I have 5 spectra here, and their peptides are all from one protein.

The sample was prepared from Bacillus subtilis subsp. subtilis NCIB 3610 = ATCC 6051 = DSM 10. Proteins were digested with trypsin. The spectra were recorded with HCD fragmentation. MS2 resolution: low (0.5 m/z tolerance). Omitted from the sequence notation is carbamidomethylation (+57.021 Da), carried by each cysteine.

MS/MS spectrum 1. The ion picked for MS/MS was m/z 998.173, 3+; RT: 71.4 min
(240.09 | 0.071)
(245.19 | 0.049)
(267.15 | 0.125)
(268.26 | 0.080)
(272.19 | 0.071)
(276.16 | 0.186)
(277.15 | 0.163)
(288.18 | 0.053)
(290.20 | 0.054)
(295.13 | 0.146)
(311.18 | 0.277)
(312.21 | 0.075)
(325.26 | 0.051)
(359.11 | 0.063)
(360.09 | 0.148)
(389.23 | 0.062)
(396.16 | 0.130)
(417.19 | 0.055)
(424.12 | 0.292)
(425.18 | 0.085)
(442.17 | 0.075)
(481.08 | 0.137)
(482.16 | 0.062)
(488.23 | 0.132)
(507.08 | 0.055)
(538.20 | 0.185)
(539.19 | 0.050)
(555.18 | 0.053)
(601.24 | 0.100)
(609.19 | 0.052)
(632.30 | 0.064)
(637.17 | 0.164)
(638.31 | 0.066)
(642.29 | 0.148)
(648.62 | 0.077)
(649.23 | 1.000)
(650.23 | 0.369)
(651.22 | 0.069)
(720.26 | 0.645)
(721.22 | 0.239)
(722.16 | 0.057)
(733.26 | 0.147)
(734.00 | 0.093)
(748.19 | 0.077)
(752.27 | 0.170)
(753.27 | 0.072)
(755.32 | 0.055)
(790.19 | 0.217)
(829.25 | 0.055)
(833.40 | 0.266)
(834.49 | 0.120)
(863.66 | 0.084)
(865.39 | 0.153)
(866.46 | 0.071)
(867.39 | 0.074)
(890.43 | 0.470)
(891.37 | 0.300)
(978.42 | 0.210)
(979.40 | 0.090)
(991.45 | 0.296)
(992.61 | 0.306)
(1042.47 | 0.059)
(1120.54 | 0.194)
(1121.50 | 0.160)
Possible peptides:
1) [Gln->pyro-Glu]-QQALGGVDLIKDDEIFFETGLAPFETR	99%
Labelled peaks:
y2+ 276.16
y5+ 649.23
y5++ 325.26
y6+ 720.26
y7+ 833.40
y7++ 417.19
y8+ 890.43
y9+ 991.45
y10+ 1120.54
b2+ 240.09
b3+ 311.18
b4+ 424.12
b5+ 481.08
b6+ 538.20
b7+ 637.17
b8+ 752.27
b9+ 865.39
b10+ 978.42
b14++ 733.26
b15++ 790.19
b16++ 863.66
y5-NH3+ 632.30
y13-H2O++ 755.32
a4+ 396.16
b4+ isotope 425.18
b6+ isotope 539.19
b7+ isotope 638.31
y5+ isotope 650.23
y6+ isotope 721.22
b8+ isotope 753.27
y7+ isotope 834.49
b9+ isotope 866.46
y8+ isotope 891.37
b10+ isotope 979.40
y10+ isotope 1121.50

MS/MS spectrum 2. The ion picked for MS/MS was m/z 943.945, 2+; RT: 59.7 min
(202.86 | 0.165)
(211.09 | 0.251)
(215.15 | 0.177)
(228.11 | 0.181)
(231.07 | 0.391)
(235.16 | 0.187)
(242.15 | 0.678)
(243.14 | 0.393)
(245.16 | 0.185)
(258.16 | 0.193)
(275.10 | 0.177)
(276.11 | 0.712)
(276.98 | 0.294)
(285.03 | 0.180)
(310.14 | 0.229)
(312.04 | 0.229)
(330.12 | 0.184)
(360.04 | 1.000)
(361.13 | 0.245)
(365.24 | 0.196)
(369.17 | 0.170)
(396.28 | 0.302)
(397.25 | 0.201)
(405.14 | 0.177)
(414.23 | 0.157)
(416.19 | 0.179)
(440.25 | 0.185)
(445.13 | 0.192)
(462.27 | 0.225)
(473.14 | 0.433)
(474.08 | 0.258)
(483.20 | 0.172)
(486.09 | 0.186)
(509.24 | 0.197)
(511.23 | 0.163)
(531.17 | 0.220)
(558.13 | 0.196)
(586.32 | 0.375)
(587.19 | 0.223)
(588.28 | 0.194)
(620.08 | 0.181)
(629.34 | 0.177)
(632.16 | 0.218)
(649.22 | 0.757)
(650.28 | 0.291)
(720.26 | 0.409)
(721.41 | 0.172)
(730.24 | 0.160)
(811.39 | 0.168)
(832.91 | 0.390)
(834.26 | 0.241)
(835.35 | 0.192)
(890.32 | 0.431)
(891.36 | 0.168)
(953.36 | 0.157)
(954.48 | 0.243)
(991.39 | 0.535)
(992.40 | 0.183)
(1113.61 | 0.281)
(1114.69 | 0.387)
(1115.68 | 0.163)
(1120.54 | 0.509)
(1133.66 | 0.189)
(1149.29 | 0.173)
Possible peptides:
1) DDEIFFETGLAPFETR	99%
Labelled peaks:
y2+ 276.11
y3+ 405.14
y5+ 649.22
y6+ 720.26
y8+ 890.32
y9+ 991.39
y10+ 1120.54
b2+ 231.07
b3+ 360.04
b4+ 473.14
b5+ 620.08
a4+ 445.13
b3+ isotope 361.13
y5+ isotope 650.28
y6+ isotope 721.41
y8+ isotope 891.36
y9+ isotope 992.40

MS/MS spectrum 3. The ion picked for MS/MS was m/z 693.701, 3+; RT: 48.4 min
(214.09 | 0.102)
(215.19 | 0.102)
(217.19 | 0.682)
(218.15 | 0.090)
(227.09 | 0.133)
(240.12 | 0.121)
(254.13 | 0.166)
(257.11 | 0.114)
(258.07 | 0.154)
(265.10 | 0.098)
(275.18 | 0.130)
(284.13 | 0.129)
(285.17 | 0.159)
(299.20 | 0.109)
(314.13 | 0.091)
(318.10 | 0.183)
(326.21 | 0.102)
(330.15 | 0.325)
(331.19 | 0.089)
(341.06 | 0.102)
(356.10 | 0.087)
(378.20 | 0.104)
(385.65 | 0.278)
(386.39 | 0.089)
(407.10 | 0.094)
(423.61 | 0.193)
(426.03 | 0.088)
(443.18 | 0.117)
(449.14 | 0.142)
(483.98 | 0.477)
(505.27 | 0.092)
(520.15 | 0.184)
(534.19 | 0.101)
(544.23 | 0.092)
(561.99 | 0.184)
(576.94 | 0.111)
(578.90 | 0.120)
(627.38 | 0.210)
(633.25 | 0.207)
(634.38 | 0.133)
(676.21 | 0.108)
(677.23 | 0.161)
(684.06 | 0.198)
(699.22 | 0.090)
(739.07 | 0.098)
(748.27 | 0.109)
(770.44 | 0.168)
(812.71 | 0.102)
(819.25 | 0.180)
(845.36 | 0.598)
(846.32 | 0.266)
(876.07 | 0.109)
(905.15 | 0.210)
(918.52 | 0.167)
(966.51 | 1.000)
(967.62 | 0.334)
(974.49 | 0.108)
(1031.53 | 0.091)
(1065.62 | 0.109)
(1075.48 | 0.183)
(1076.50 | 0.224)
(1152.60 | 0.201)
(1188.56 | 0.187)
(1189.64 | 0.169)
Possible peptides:
1) SELLATYLLTEPGADTEKK	99%
Labelled peaks:
y2+ 275.18
y4+ 505.27
y7+ 748.27
y8+ 845.36
y9+ 974.49
y10+ 1075.48
y11+ 1188.56
b2+ 217.19
b3+ 330.15
b4+ 443.18
y2-H2O+ 257.11
b10-H2O++ 544.23
y8+ isotope 846.32
y11+ isotope 1189.64

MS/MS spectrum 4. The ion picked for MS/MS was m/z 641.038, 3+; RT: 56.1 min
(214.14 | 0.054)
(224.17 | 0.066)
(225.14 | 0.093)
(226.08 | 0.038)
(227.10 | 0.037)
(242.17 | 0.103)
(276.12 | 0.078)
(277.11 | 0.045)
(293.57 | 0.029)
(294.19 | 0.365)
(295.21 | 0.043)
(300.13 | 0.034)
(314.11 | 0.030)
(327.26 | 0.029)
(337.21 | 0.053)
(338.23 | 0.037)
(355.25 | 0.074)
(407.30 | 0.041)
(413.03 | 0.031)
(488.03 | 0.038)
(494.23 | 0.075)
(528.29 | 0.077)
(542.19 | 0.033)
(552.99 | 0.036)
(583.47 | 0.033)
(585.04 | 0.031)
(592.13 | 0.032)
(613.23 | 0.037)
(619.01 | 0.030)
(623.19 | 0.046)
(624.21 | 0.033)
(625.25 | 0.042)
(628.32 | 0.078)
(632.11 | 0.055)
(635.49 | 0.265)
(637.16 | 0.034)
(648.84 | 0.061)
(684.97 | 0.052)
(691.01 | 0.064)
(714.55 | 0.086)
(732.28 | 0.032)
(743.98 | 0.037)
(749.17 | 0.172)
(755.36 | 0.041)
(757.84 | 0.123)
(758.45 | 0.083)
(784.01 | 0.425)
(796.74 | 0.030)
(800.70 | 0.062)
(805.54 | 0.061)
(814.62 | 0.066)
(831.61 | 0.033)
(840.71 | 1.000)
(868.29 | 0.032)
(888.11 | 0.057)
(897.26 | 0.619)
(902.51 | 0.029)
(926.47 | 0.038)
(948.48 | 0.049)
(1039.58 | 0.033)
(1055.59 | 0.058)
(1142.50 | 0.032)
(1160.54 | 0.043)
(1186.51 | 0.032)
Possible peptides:
1) KLLGEFERPLLMSIFK	99%
Labelled peaks:
y2+ 294.19
y3+ 407.30
y4+ 494.23
y5+ 625.25
y8+ 948.48
y9++ 552.99
y11++ 691.01
y12++ 755.36
y13++ 784.01
y14++ 840.71
y15++ 897.26
b2+ 242.17
b3+ 355.25
b11++ 648.84
b12++ 714.55
b13++ 757.84
b14++ 814.62
y2-H2O+ 276.12
b2-H2O+ 224.17
b2-NH3+ 225.14
b3-H2O+ 337.21
b13-H2O++ 749.17
a2+ 214.14
a3+ 327.26

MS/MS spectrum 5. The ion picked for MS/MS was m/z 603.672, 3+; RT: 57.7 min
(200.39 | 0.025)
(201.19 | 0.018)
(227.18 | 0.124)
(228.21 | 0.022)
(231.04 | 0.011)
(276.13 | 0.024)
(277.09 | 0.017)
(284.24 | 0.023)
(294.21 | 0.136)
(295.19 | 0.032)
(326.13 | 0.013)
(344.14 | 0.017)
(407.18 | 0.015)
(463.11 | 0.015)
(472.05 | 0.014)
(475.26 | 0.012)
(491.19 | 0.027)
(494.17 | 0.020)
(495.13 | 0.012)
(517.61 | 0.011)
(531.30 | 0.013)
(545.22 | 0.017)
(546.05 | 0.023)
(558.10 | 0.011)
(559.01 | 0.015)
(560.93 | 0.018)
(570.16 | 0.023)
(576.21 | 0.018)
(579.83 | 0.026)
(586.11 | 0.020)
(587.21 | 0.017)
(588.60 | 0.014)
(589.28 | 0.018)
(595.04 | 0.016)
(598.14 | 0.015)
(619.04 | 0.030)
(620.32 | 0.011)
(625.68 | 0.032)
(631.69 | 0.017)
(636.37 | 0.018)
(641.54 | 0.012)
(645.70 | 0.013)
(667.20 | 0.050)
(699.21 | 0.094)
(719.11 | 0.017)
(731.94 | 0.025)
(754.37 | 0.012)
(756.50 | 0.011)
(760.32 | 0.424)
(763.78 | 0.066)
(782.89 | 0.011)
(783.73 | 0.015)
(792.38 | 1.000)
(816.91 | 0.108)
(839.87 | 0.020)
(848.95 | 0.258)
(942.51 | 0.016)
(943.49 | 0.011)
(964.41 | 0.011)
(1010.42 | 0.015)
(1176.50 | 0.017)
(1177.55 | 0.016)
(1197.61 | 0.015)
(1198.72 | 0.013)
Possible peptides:
1) LLGEFERPLLM[Oxidation]SIFK	99%
Labelled peaks:
y2+ 294.21
y10++ 625.68
y11++ 699.21
y12++ 763.78
y13++ 792.38
y14++ 848.95
b2+ 227.18
b3+ 284.24
y2-H2O+ 276.13

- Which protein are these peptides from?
  2,3-diketo-5-methylthiopentyl-1-phosphate enolase (mtnW, O31666).

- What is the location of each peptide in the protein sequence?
  SELLATYLLTEPGADTEKK (2-20), KLLGEFERPLLMSIFK (126-141), LLGEFERPLLMSIFK (127-141), QQALGGVDLIKDDEIFFETGLAPFETR (157-183), DDEIFFETGLAPFETR (168-183).

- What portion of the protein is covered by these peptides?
  Residues covered: 62; residues in the protein: 405; coverage: 15%.